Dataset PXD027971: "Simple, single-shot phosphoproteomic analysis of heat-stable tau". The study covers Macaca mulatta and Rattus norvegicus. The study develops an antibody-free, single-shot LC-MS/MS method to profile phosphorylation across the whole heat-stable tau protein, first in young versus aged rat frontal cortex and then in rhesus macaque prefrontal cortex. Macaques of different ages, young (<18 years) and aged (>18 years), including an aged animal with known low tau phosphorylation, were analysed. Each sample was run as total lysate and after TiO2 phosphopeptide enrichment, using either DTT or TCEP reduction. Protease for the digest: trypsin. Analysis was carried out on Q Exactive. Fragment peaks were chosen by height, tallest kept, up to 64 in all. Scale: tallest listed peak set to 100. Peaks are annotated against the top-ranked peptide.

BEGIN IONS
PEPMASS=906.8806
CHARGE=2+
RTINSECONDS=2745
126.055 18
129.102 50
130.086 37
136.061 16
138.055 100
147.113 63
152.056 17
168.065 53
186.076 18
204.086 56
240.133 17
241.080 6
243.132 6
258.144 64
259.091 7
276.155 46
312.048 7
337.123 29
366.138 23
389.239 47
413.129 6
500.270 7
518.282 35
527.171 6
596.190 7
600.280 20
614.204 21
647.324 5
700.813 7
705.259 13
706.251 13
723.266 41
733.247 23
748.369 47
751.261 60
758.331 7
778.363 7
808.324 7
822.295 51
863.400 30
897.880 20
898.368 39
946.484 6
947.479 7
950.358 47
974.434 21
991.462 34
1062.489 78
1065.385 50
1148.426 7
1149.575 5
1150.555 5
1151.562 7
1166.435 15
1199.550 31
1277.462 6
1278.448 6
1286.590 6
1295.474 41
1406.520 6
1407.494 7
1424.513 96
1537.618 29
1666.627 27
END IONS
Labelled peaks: 1424.513 is b13; 1062.489 is y9; 258.144 is y2-H2O; 147.113 is y1; 751.261 is b7; 822.295 is b8; 1065.385 is b10; 129.102 is y1-H2O; 748.369 is y6; 389.239 is y3; 950.358 is b9; 276.155 is y2; 1295.474 is b12; 723.266 is a7; 898.368 is p-NH3^2+; 130.086 is y1-NH3; 518.282 is y4; 991.462 is y8; 1199.550 is y10; 863.400 is y7; 1537.618 is b14; 1666.627 is b15; 733.247 is b7-H2O; 974.434 is y8-NH3; 614.204 is b6; 600.280 is y10^2+; 897.880 is p-H2O^2+; 1166.435 is b11; 1407.494 is b13-NH3; 500.270 is y4-H2O; 596.190 is b6-H2O; 700.813 is y12^2+; 259.091 is internal-EE; 758.331 is y13^2+; 1148.426 is b11-H2O; 241.080 is internal-EE-H2O; 1406.520 is b13-H2O; 1277.462 is b12-H2O; 1286.590 is y11; 527.171 is b5; 243.132 is internal-EL; 413.129 is b4; 1278.448 is b12-NH3; 647.324 is y5
Interpretation: (pyro)-QGEDNSHAQDTEELEK (prob. 0.99)
Mods: cyclisation to pyroglutamate on the N-terminus
Molecular formula: C72H109N21O34
Error: +1.1 ppm
Order not fixed by the main ion series: Q1-E3